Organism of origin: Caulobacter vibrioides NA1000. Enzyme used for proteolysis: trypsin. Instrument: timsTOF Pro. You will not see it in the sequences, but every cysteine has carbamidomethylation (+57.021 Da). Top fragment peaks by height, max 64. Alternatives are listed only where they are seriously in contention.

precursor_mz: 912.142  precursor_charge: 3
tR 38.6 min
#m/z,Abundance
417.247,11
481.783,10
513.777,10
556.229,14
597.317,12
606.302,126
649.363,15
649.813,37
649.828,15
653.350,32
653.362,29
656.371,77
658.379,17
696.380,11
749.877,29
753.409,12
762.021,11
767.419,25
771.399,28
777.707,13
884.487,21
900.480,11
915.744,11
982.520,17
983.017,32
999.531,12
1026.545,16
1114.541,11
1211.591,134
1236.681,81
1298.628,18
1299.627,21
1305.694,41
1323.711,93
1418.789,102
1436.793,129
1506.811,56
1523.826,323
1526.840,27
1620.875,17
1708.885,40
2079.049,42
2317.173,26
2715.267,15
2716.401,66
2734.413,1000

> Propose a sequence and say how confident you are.
1. KIAM(ox)HVAATSPLSLSPDDLDPAAIER: high, 99%

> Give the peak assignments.
m/z 417.247: y3
m/z 656.371: y6
m/z 771.399: y7
m/z 884.487: y8
m/z 1114.541: y10
m/z 1211.591: y11
m/z 606.302: y11²⁺
m/z 1298.628: y12
m/z 649.813: y12²⁺
m/z 749.877: y14²⁺
m/z 1708.885: y16
m/z 597.317: b5
m/z 696.380: b6
m/z 767.419: b7
m/z 1026.545: b10
m/z 513.777: b10²⁺
m/z 1236.681: b12
m/z 1323.711: b13
m/z 1436.793: b14
m/z 1523.826: b15
m/z 1620.875: b16
m/z 982.520: b19²⁺
m/z 2079.049: b20
m/z 1305.694: b13-H2O
m/z 653.350: b13-H2O²⁺
m/z 1418.789: b14-H2O
m/z 1506.811: b15-NH3
m/z 753.409: b15-H2O²⁺
m/z 2734.413: parent
m/z 556.229: int(PDDLD)
m/z 983.017: b19²⁺+i
m/z 1299.627: y12+i

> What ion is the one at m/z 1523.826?
The ion b15 accounts for m/z 1523.826: the first 15 residues (KIAMHVAATSPLSLS), charge 1+.

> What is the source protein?
Elongation factor Ts (tsf, B8GWS2), residues 191 to 216.